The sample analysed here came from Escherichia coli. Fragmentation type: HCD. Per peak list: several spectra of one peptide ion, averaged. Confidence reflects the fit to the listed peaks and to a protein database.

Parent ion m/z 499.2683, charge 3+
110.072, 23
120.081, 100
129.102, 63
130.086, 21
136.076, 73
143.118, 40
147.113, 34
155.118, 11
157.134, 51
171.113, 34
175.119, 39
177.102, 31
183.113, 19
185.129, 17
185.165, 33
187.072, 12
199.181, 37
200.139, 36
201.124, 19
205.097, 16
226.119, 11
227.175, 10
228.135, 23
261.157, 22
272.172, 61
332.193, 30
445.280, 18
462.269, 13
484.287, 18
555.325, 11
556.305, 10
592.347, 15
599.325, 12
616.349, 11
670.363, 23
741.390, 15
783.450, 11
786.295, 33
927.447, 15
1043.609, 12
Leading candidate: KLGNAAADYFIANK
Probability correct: 0.99
Mods: none
Molecular formula: C68H106N18O20
Bonds covered: 8 of 13
Taxon: Escherichia coli
Identified fragments: 120.081 Imm-F, 129.102 y1-H2O, 130.086 y1-NH3, 136.076 Imm-Y, 147.113 y1, 261.157 y2, 332.193 y3, 445.280 y4, 484.287 b5, 555.325 b6, 592.347 y5, 741.390 b8